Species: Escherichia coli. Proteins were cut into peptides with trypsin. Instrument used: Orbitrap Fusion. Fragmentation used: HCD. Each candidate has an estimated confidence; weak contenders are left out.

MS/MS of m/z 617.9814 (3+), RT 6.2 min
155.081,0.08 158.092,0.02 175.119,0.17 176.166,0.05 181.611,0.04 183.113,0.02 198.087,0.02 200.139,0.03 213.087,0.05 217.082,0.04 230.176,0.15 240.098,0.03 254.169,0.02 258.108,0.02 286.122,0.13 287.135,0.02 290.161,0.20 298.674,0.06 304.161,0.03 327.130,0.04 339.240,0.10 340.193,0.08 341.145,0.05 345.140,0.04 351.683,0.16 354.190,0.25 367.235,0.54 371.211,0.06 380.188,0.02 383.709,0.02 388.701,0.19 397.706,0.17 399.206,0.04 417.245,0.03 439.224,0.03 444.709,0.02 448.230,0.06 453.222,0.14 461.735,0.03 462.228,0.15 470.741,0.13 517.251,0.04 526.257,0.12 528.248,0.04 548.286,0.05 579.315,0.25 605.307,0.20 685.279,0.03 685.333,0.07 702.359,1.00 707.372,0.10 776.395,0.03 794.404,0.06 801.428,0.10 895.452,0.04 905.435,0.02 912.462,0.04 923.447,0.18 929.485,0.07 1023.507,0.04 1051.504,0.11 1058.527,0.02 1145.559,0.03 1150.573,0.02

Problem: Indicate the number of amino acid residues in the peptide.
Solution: Its length is 14 residues.

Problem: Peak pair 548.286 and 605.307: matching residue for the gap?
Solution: The two peaks differ by 57.021; this matches glycine (G), residue mass 57.021.

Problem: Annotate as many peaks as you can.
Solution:
ion	m/z
y(1) +R	175.119
y(2) +E	304.161
y(3) +I	417.245
y(4) +M	548.286
y(5) +G	605.307
y(6) +P	702.359
y(6)^2	351.683
y(7) +V	801.428
y(8) +Q	929.485
y(9) +E	1058.527
y(10) +S	1145.559
b(1) +(tmt)-H	367.235
b(3) +PD	579.315
b(3)^2	290.161
b(4) +Q	707.372
b(4)^2	354.190
b(5) +S	794.404
b(5)^2	397.706
b(6) +E	923.447
b(6)^2	462.228
b(7) +Q	1051.504
b(7)^2	526.257
b(8) +V	1150.573
y(1)-NH3	158.092
y(2)-NH3	287.135
y(6)-NH3	685.333
y(8)-NH3	912.462
b(5)-H2O	776.395
b(5)-H2O^2	388.701
b(6)-H2O	905.435
b(6)-H2O^2	453.222
b(7)-H2O^2	517.251
a(1)	339.240
a(6)	895.452
a(7)	1023.507
int PG	155.081
int PD	213.087
int SE	217.082
int EQ-H2O	240.098
int EQ	258.108
int PGM	286.122
int QSE-H2O	327.130
int PDQ	341.145
int QSE	345.140
int PGMI	399.206
int PGMIE	528.248
int PDQSEQ	685.279

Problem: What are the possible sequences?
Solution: (tmt)-HPDQSEQVPGMIER (very strong)

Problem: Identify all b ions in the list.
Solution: b1, b3, b4, b5, b6, b7 and b8.

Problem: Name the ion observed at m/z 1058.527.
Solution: m/z 1058.527 corresponds to y(9), i.e. the last 9 residues (EQVPGMIER), charge 1+.